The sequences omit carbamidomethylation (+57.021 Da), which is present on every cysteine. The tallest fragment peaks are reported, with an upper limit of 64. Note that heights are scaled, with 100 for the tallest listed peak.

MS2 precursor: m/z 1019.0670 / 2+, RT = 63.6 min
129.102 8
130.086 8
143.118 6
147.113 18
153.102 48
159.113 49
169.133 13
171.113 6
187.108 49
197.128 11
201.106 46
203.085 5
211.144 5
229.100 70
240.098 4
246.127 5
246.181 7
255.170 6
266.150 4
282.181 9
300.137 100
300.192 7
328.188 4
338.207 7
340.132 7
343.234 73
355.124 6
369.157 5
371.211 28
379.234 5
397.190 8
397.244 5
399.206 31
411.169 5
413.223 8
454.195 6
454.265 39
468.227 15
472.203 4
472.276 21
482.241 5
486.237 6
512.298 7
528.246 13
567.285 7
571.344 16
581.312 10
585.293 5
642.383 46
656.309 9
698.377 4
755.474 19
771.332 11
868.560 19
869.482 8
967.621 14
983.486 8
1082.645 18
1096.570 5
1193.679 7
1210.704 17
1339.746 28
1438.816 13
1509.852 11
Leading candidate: SVLPMAVEQDVLIAVEPVK [99%]
Mods: none | Molecular formula: C92H157N21O28S | Calculated monoisotopic mass: 2036.1228 Da | Precursor mass error: -1.6 ppm | Intensity explained: 76% | Source protein: N-acetylgalactosamine kinase (GALK2, Q01415) | Position in protein: 57-75 | Species: Homo sapiens | Order not shown by the fragments: S1-V2, V11-I13
Peaks accounted for:
129.102 8 y1-H2O
130.086 8 y1-NH3
143.118 6 AV-CO internal
147.113 18 y1
153.102 48 none
159.113 49 a2
169.133 13 PV-CO internal
171.113 6 AV internal
187.108 49 b2
197.128 11 PV internal
201.106 46 PM-CO internal
203.085 5 MA internal
211.144 5 LP internal
229.100 70 PM internal
240.098 4 none
246.127 5 none
246.181 7 y2
255.170 6 none
266.150 4 none
282.181 9 b3-H2O
300.137 100 PMA internal
300.192 7 b3
328.188 4 DVL internal
338.207 7 none
340.132 7 none
343.234 73 y3
355.124 6 none
369.157 5 none
371.211 28 none
379.234 5 b4-H2O
397.190 8 none
397.244 5 b4
399.206 31 PMAV internal
411.169 5 none
413.223 8 LPMA internal
454.195 6 none
454.265 39 y4-H2O
468.227 15 none
472.203 4 VEQD internal
472.276 21 y4
482.241 5 none
486.237 6 none
512.298 7 none
528.246 13 PMAVE internal
567.285 7 none
571.344 16 y5
581.312 10 b6-H2O
585.293 5 none
642.383 46 y6
656.309 9 PMAVEQ internal
698.377 4 none
755.474 19 none
771.332 11 none
868.560 19 none
869.482 8 y16++
967.621 14 y9
983.486 8 none
1082.645 18 y10
1096.570 5 none
1193.679 7 y11-NH3
1210.704 17 y11
1339.746 28 y12
1438.816 13 y13
1509.852 11 y14

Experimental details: This sample is of Homo sapiens origin. Fragmentation by HCD.